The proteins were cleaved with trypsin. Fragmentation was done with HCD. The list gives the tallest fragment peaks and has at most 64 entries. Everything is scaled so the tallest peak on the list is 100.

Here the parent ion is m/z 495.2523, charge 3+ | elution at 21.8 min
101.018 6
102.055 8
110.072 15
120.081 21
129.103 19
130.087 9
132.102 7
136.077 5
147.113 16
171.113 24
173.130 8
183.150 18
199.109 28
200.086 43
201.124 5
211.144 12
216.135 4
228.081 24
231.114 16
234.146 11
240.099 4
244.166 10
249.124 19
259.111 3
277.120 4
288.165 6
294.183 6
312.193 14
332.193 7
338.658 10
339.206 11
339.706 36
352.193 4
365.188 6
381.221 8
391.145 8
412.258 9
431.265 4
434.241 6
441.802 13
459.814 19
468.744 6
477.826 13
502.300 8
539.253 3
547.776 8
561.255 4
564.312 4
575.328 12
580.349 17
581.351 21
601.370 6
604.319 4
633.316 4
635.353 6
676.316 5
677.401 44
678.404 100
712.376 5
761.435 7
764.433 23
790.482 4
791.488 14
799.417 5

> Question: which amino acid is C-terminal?
Residue: lysine (K).

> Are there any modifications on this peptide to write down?
None.

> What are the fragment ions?
y1 +K at 147.113, y2 +S at 234.146, y3 +M at 365.188, y5 +PL at 575.328, y5^2+ at 288.165, y7 +SH at 799.417, y8^2+ +H at 468.744, y10^2+ +GT at 547.776, y11^2+ +L at 604.319, b2 +EF at 277.120, y1-18 at 129.103, y1-17 at 130.087, y2-18 at 216.135, b2-18 at 259.111, a1 at 102.055, a2 at 249.124, imm. H at 110.072, imm. F at 120.081

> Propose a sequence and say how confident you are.
EFLGTHSHPLMSK (confidence 0.99)

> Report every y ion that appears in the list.
y1, y2, y3, y5, y7, y8, y10 and y11.

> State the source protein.
Phosphatidylserine decarboxylase proenzyme 1, mitochondrial (PSD1, P39006), residues 238 to 250.

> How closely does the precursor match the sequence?
The theoretical m/z is 495.2503, which gives an error of +4.1 ppm.